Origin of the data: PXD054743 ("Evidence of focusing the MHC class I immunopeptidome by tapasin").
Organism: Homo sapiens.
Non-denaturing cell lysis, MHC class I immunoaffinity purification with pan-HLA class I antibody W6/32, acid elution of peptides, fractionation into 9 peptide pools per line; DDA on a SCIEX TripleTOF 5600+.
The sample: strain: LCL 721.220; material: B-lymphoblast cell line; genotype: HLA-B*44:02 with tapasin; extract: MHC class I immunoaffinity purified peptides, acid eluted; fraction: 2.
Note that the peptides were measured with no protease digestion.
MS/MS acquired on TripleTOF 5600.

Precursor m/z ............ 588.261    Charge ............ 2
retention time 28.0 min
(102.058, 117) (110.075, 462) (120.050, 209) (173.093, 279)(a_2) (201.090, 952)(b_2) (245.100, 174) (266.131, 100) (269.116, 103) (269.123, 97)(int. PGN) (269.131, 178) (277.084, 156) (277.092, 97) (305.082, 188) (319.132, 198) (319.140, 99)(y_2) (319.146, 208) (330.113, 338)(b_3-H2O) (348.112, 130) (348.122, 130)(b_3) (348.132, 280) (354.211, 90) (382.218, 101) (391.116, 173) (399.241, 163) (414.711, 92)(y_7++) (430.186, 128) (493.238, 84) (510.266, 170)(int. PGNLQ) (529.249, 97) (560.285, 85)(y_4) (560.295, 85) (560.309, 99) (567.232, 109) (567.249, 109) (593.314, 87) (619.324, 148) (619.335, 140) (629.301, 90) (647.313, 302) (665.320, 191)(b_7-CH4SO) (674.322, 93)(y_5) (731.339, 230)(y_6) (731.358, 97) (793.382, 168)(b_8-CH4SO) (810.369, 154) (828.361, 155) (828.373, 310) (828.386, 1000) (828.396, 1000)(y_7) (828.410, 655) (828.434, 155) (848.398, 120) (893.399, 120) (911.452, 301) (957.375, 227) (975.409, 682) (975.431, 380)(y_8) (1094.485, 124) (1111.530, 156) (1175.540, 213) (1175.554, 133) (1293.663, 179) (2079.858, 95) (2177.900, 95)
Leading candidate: AEM[Oxidation]PGNLQHY
Posterior probability: 99%
Intensity explained: 31% | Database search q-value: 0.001 | Protein: Vacuolar fusion protein CCZ1 homolog (CCZ1, P86791)